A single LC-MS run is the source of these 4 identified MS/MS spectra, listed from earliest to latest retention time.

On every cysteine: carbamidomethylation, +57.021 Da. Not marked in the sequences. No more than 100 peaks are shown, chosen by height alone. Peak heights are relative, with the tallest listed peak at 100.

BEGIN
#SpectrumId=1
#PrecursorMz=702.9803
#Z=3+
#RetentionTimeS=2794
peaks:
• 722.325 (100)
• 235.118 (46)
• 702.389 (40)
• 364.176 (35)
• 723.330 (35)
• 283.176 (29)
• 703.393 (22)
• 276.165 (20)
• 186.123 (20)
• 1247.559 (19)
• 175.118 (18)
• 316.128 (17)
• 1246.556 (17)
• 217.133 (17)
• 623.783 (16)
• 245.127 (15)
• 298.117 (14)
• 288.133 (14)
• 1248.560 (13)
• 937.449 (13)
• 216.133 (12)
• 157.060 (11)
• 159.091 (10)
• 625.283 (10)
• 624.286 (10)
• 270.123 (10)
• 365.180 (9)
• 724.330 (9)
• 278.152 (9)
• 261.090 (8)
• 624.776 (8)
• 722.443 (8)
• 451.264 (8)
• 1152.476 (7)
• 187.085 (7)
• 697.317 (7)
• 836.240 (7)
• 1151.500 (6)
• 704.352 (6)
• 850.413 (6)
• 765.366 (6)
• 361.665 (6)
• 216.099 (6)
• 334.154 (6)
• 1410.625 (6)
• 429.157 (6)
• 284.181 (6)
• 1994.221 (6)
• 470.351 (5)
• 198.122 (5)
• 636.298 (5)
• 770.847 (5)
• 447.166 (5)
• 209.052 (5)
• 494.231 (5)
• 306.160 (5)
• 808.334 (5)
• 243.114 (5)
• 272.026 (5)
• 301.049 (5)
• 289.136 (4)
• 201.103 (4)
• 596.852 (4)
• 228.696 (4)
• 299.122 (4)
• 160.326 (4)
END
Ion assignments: imm. W at 159.091; y1+ at 175.118; internal SK-H2O at 198.122; internal TN at 216.099; internal SK at 216.133; internal PF-CO at 217.133; b2+ at 235.118; internal PF at 245.127; y2+ at 276.165; internal WE-CO at 288.133; internal WE-CO M+1 at 289.136; internal WE-H2O at 298.117; internal WE-H2O M+1 at 299.122; internal FW-CO at 306.160; internal WE at 316.128; internal FW at 334.154; y5++ at 361.665; b3-H2O+ at 364.176; b3-H2O+ M+1 at 365.180; internal PMW(diox) at 447.166; y3+ at 494.231; y5+ at 722.325; y5+ M+1 at 723.330; y5+ M+2 at 724.330; b6-H2O+ at 808.334; y6+ at 850.413; y7+ at 937.449; b9-H2O+ at 1152.476; y11+ at 1410.625
Candidate sequences: {"HPFWEETNESKPMW(diox)TR": "90%"}
Chemical formula: C94H131N25O29S; Error: -3.5 ppm; Explained intensity: 55%; Bond coverage: 8 of 15; Order not fixed by the main ion series: H1-P2, F3-E5, E6-E9, P12-M13

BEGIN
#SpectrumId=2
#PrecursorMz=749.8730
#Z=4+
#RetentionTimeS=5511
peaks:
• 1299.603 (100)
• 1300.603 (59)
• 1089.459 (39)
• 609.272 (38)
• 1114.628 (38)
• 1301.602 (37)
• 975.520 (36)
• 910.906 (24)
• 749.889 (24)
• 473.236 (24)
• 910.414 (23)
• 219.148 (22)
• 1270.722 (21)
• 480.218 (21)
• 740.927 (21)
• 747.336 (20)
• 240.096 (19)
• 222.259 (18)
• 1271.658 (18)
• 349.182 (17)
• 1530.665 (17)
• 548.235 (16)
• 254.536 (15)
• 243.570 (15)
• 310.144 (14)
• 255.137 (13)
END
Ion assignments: a2+ at 219.148; y3+ at 349.182; internal PVFE at 473.236; y4+ at 480.218; y5+ at 609.272; y13++ at 747.336; y16-NH3++ at 910.414; b8+ at 975.520; y9+ at 1089.459; y11+ at 1299.603; y11+ M+1 at 1300.603; y11+ M+2 at 1301.602
Candidate sequences: {"VFKPVFEQLAQQSGHPIGFFEEMSSR via the M+1 peak": "90%"}
Chemical formula: C137H203N35O39S; Explained intensity: 61%; Bond coverage: 7 of 25; Order not fixed by the main ion series: V1-Q8, L9-S13, G14-H15, P16-I17, G18-E21, S24-R26

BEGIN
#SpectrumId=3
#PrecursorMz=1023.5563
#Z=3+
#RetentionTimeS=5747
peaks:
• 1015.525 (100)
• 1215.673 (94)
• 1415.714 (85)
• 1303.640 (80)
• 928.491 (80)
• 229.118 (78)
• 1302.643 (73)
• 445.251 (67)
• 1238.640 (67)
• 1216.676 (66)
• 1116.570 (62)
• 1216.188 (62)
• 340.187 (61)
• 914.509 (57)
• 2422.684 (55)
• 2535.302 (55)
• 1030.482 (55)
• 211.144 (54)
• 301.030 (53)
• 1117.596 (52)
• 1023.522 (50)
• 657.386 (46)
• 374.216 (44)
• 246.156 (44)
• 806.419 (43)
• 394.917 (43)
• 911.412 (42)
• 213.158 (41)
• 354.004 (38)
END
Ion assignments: b2+ at 213.158; y2+ at 246.156; internal ELP at 340.187; y3+ at 374.216; y4+ at 445.251; y9+ at 928.491; y10+ at 1015.525; y11+ at 1116.570; y13+ at 1302.643; y13+ M+1 at 1303.640; y14+ at 1415.714
Candidate sequences: {"VIGQELPGAPHEVLLVLDATSGQNALAQAR via the M+1 peak": "90%"}
Chemical formula: C134H223N39O43; Explained intensity: 42%; Bond coverage: 9 of 29; Order not fixed by the main ion series: V1-I2, G3-V16, D18-A19, G22-L26, A29-R30

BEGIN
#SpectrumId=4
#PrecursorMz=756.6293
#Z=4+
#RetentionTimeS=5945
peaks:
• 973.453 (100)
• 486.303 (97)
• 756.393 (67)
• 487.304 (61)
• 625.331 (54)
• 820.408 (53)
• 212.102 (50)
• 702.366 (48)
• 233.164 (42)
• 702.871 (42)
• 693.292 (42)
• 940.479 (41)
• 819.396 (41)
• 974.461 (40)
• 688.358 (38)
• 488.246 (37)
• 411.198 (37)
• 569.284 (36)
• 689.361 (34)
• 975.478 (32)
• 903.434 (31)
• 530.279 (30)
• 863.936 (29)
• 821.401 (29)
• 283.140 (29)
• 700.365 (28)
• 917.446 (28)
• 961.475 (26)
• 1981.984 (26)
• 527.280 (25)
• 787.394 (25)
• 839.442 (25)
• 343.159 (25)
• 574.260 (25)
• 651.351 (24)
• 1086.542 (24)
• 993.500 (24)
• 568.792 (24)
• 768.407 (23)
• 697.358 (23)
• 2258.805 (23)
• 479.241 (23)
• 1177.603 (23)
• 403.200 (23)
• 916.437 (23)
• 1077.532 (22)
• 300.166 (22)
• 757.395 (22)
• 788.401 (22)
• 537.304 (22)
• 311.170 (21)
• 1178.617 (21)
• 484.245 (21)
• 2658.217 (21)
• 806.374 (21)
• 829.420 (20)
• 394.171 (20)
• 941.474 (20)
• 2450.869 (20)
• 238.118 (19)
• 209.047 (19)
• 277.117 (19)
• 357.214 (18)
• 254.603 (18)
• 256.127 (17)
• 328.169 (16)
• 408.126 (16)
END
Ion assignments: a2+ at 233.164; internal PGT-H2O at 238.118; internal PGT at 256.127; internal APN at 283.140; internal PGTS at 343.159; y3-NH3+ at 357.214; internal PNAQ at 411.198; b9-H2O++ at 488.246; internal PGTSLA at 527.280; y4+ at 537.304; internal PNAQY at 574.260; b5+ at 651.351; y5+ at 700.365; y6+ at 787.394; y6+ M+1 at 788.401; y7+ at 916.437; y7+ M+1 at 917.446; y8+ at 973.453; y8+ M+1 at 974.461; b9-H2O+ at 975.478; b9+ at 993.500; y9+ at 1086.542; b11+ at 1177.603
Candidate sequences: {"FIKDFPGTSLAPNAQYWLGESYYNLK via the M+1 peak": "90%"}
Chemical formula: C144H204N32O40; Explained intensity: 33%; Bond coverage: 9 of 25; Order not fixed by the main ion series: F1-F5, P6-S9, L10-A11, P12-W17, Y23-K26

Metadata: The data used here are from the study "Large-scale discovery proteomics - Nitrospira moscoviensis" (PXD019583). Derived from Nitrospira moscoviensis. The sample: run type: fraction series; strain: M-1; genome: NZ_CP011801.1; material: cells; medium: NOB mineral salts medium with nitrite; setting: membrane bioreactor, steady state; extract: soluble protein fraction, high pH reversed-phase fractionated; fraction: high pH fraction 8. Proteins were proteolysed with trypsin. Tandem mass spectra were obtained on Q Exactive.